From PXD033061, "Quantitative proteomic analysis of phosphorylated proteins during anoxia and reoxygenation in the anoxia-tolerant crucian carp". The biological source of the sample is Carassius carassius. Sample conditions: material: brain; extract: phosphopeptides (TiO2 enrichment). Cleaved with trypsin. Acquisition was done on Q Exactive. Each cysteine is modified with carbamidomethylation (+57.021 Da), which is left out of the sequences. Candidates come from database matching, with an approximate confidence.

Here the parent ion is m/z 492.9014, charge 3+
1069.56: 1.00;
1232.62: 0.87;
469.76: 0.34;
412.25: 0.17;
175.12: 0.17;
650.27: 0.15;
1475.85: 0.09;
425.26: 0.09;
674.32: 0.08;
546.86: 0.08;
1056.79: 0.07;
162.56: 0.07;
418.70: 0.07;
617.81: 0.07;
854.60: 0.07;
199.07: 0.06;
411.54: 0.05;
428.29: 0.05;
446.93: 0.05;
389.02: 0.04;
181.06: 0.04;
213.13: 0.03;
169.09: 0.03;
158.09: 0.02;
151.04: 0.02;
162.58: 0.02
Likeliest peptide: EDYMDRLEHLR (very strong)
Mods: none
Calculated mass: 1475.6827 Da
Intensity explained: 74%
Backbone bonds with an ion: 7 of 10
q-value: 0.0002
Neutral mass: 1475.682 Da
Residues the ladder does not order: R6-E8, H9-L10
Interpreted peaks:
y1	175.12
y3	425.26
y3++	213.13
y6++	412.25
y7++	469.76
y8	1069.56
y9	1232.62
y9+++	411.54
y10++	674.32
y1-NH3	158.09